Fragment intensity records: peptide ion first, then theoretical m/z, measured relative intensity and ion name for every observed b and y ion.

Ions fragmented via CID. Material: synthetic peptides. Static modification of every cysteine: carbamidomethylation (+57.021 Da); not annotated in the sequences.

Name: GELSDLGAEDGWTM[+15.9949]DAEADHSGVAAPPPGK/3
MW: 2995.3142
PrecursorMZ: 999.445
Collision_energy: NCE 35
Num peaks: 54
300.16 1 b3+
301.19 1 y3+
387.19 1 b4+
397.23 1 y9++
398.24 2 y4+
440.75 1 y10++
495.29 14 y5+
502.21 3 b5+
509.28 1 y11++
566.33 2 y6+
566.79 2 y12++
602.31 2 y13++
615.30 8 b6+
637.37 1 y7+
666.83 2 y14++
672.32 4 b7+
702.35 5 y15++
736.44 1 y8+
743.36 6 b8+
793.46 2 y9+
833.38 4 y17++
872.40 7 b9+
880.49 2 y10+
883.90 15 y18++
976.94 6 y19++
987.43 8 b10+
1005.45 7 y20++
1017.55 4 y11+
1044.45 2 b11+
1058.92 1 b20++
1062.97 34 y21++
1102.44 1 b21++
1127.49 36 y22++
1132.57 2 y12+
1163.01 28 y23++
1191.52 100 y24++
1203.61 2 y13+
1230.53 3 b12+
1248.06 24 y25++
1251.52 11 b25++
1300.05 1 b26++
1331.57 1 b13+
1332.65 1 y14+
1348.57 1 b27++
1397.10 1 b28++
1403.69 2 y15+
1405.63 4 y28++
1478.61 1 b14+
1518.72 1 y16+
1593.64 1 b15+
1664.67 1 b16+
1665.75 1 y17+
1864.75 1 b18+
1979.78 1 b19+

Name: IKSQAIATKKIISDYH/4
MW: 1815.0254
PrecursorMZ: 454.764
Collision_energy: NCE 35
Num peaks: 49
156.08 10 y1+
229.14 1 b4++
242.19 10 b2+
261.10 1 y4++
264.66 2 b5++
292.49 2 y7+++
317.65 1 y5++
319.14 21 y2+
321.20 3 b6++
329.22 1 b3+
335.19 1 y8+++
357.23 5 b10+++
368.87 4 y9+++
374.19 3 y6++
392.55 8 y10+++
394.92 1 b11+++
407.25 1 b8++
430.25 6 y11+++
434.17 10 y3+
438.23 62 y7++
457.28 1 b4+
471.29 5 b9++
496.61 4 y13+++
499.97 26 b14+++
502.28 3 y8++
521.20 16 y4+
525.62 100 y14+++
528.31 15 b5+
535.34 7 b10++
552.81 10 y9++
554.33 10 b15+++
568.32 38 y15+++
588.32 45 y10++
591.88 3 b11++
634.28 5 y5+
641.40 3 b6+
644.87 11 y11++
648.42 1 b12++
680.39 20 y12++
691.94 1 b13++
712.44 2 b7+
744.41 1 y13++
747.37 4 y6+
749.45 1 b14++
787.93 2 y14++
813.48 1 b8+
830.99 1 b15++
875.46 2 y7+
941.58 1 b9+

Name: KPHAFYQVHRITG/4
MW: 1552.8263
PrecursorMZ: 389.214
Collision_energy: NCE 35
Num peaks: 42
145.42 1 b4+++
177.09 4 y2+
182.11 1 b3++
194.44 1 b5+++
195.12 2 y5+++
217.63 2 b4++
223.64 1 y4++
226.15 84 b2+
228.14 1 y6+++
290.17 2 y3+
291.16 3 b5++
291.49 3 b7+++
292.17 23 y5++
324.51 2 b8+++
325.18 4 y8+++
341.70 8 y6++
363.21 10 b3+
372.70 11 b6++
374.20 24 y9+++
405.73 5 y7++
422.23 3 b10+++
434.25 2 b4+
436.72 6 b7++
446.27 21 y4+
459.92 3 b11+++
486.26 3 b8++
487.26 100 y8++
493.61 2 b12+++
554.79 1 b9++
560.80 45 y9++
581.32 1 b5+
583.33 31 y5+
596.32 34 y10++
664.85 10 y11++
682.40 10 y6+
689.38 1 b11++
744.38 4 b6+
810.46 1 y7+
872.44 1 b7+
971.51 1 b8+
973.52 1 y8+
1120.59 1 y9+